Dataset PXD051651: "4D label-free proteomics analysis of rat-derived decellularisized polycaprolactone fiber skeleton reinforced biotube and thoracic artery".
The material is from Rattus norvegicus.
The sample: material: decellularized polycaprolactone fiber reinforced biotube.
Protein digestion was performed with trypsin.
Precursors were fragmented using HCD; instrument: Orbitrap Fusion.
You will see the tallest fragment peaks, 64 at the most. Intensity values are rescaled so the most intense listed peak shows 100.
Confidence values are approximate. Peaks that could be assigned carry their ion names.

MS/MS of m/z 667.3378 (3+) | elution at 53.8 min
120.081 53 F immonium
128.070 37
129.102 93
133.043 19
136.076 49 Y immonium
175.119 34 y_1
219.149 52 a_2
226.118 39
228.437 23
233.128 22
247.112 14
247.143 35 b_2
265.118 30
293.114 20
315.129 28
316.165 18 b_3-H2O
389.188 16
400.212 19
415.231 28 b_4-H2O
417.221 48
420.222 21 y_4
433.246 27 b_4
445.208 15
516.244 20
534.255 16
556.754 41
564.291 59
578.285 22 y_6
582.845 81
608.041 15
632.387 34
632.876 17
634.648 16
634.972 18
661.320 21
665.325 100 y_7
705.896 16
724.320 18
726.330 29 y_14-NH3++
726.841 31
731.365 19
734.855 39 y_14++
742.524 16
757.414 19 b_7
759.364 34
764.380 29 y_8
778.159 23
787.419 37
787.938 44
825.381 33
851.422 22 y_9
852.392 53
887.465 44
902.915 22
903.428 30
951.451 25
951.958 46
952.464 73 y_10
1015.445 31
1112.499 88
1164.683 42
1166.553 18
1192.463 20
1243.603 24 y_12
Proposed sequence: FVSVVPQYQTSVSSAGSTR [high]
Modifications: none
Molecular formula: C87H138N24O30
Calculated mass: 1999.0011 Da
Backbone bonds with an ion: 11 of 18
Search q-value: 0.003
From protein: Raftlin lipid raft linker 1 (Rftn1, A0ABK0M184)
Location: 172-190
Protein's organism: Rattus norvegicus
Neutral mass: 1998.992 Da
Residues the ladder does not order: F1-V2, S3-V4, P6-Q7, Y8-Q9, S14-A15, G16-T18